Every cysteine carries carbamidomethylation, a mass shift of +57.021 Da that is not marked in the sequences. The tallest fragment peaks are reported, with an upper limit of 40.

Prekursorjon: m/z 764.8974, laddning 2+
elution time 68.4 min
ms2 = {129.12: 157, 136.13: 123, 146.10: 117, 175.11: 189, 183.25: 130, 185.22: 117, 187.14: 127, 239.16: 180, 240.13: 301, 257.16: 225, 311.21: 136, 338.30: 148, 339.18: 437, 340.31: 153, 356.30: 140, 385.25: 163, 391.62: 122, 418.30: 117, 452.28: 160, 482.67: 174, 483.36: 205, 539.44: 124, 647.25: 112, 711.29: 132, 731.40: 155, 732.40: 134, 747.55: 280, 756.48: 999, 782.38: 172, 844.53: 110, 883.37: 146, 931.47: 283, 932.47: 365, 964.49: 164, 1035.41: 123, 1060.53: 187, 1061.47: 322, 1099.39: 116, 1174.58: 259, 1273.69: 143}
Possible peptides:
1. QQVLESLNQAGWR (confidence 99%)
Precursor mass error: +0.6 ppm | Bond coverage: 8 of 12 | Order taken from the database: N8-A10, G11-W12
Annotation: 175.11 is y1 | 239.16 is b2-18 | 240.13 is b2-17 | 257.16 is b2 | 338.30 is b3-18 | 339.18 is b3-17 | 356.30 is b3 | 418.30 is y3 | 452.28 is b4-17 | 731.40 is y6 | 844.53 is y7 | 931.47 is y8 | 1060.53 is y9

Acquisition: The material is from Salmonella phage SPN3US. Conditions of this sample: material: cells; medium: M9CA medium with glucose. Proteolysis was carried out with trypsin. Run on Orbitrap Fusion Lumos. The fragment scans are low resolution (about ±0.5 m/z).